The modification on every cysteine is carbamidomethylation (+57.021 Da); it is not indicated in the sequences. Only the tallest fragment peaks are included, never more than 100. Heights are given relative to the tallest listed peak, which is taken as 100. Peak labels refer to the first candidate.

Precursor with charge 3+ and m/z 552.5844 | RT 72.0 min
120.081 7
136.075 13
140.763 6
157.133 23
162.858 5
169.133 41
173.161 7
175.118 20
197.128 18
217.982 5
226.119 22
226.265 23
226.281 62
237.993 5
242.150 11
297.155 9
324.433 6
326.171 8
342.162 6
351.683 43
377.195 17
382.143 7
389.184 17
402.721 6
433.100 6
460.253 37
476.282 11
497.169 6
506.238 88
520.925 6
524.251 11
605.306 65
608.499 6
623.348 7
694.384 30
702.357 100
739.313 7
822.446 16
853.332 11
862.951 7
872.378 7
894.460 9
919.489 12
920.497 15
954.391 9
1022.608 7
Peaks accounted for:
175.118 y1 +R
377.195 y3 +AM
506.238 y4 +E
605.306 y5 +V
702.357 y6 +P
351.683 y6^2
242.150 b3 +AGL
389.184 b4 +M[Oxidation]
853.332 b8
954.391 b9 +T
169.133 internal PV-28
197.128 internal PV
326.171 internal PVE
382.143 internal M[Oxidation]YA
497.169 internal M[Oxidation]YAD
136.075 immonium Y
Putative IDs:
#1 AGLM[Oxidation]YADDTPVEAMR: 0.99
Mods: oxidation on M4; Molecular formula: C69H110N18O25S2; Monoisotopic mass: 1654.7331 Da; Error: -1.0 ppm; Bond coverage: 8 of 14; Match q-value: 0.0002; Protein: glutamate--tRNA ligase (CHLRE_11g467547v5, A8JF35); Protein positions: 322-336; Protein's organism: Chlamydomonas reinhardtii; Residues whose order the peaks leave open: A1-L3, Y5-D8, A13-M14

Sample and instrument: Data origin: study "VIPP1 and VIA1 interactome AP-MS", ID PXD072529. The study covers Synechocystis sp. PCC 6803 and Chlamydomonas reinhardtii. Sample details: extract: co-immunoprecipitation eluate, in-gel trypsin digest. Protein digestion was performed with trypsin. Fragmentation by HCD.